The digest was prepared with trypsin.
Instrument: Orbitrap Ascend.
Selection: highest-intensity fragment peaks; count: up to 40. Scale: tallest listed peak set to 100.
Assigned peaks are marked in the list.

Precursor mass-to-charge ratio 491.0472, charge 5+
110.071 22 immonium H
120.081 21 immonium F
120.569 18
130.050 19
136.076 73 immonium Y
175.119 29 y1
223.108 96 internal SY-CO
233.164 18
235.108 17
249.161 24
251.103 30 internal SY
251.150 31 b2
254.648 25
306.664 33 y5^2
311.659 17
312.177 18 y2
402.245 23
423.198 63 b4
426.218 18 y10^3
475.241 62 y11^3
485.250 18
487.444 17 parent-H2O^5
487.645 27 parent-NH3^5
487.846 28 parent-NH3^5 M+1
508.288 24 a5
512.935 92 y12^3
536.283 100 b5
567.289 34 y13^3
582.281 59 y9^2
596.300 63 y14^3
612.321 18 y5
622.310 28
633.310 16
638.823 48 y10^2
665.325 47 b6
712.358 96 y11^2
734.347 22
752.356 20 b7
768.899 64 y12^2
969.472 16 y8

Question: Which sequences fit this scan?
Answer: IHGDLESYIFLH[+57.0215]ELDGDKHR (85%)

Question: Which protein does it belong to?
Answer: Condensin complex subunit capg-1 (capg-1, G5EFJ4), residues 992 to 1011.

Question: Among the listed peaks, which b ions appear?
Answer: b2, b4, b5, b6 and b7.

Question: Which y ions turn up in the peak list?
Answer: y1, y2, y5, y8, y9, y10, y11, y12, y13 and y14.

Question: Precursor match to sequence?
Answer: The calculated value is m/z 491.0469, and the resulting error is +0.7 ppm.